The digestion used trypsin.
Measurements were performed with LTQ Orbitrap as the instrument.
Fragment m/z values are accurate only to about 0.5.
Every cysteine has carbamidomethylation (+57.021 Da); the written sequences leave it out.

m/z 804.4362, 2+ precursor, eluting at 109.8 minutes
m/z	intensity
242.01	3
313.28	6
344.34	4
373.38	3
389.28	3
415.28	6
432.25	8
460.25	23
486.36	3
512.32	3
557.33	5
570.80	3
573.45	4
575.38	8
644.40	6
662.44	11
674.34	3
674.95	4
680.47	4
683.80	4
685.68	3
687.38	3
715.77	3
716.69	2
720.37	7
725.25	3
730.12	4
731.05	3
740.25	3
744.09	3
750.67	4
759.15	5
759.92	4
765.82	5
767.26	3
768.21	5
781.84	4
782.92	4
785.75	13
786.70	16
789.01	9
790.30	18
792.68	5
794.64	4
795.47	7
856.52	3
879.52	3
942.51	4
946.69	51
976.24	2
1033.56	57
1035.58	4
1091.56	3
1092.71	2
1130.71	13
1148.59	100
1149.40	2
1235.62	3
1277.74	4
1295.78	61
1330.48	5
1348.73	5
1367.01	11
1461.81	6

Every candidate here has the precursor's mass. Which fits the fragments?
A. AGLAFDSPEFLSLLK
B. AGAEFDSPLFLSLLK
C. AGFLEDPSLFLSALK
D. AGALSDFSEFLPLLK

Result: A, AGLAFDSPEFLSLLK.

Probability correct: 0.99
Identified fragments: y10 or b11 (1148.59); y11 (1295.78); y9 (1033.56); y8 (946.69); b5 or y4 (460.25); b11-H2O or y10-H2O (1130.71); y12 (1367.01); b7 (662.44); a5 (432.25); b6 (575.38); parent-H2O^2 (795.47); y6 (720.37); b4 (313.28); b7-H2O (644.40); b6-H2O (557.33); y5 (573.45); y11-H2O (1277.74); b10 (1035.58); b12 (1235.62); y3 (373.38)